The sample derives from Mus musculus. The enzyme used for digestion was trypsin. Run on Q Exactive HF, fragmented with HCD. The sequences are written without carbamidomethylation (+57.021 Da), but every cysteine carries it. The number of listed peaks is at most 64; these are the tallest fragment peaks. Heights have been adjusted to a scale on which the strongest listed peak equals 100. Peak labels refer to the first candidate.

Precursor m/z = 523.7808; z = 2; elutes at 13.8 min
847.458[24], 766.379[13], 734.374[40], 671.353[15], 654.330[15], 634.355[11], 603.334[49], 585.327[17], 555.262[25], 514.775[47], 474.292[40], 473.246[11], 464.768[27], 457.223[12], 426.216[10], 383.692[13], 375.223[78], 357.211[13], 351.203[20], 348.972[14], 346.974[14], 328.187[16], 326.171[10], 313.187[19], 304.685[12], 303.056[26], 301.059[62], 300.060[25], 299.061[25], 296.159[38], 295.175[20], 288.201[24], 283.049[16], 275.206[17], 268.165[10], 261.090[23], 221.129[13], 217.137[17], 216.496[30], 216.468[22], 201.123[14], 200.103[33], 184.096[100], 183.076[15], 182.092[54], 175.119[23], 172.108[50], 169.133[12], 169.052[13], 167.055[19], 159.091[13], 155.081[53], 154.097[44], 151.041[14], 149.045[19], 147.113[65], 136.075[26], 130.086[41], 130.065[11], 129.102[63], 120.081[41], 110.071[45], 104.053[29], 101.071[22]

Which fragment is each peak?
147.113 y(1) +K
375.223 y(2) +K[Succinyl]
474.292 y(3) +V
603.334 y(4) +E
734.374 y(5) +M
847.458 y(6) +L
200.103 b(2) +QA
313.187 b(3) +L
129.102 y(1)-H2O
130.086 y(1)-NH3
357.211 y(2)-H2O
585.327 y(4)-H2O
182.092 b(2)-H2O
183.076 b(2)-NH3
295.175 b(3)-H2O
296.159 b(3)-NH3
426.216 b(4)-H2O
555.262 b(5)-H2O
654.330 b(6)-H2O
101.071 a(1)
172.108 a(2)
514.775 prec-H2O++
261.090 ME internal
328.187 VK[Succinyl] internal
473.246 LMEV internal
104.053 Imm-M

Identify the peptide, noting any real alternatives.
  QALMEVK[Succinyl]K [confident]

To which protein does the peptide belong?
Hexokinase-1 (Hk1, P17710), residues 538 to 545.

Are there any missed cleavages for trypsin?
None were missed.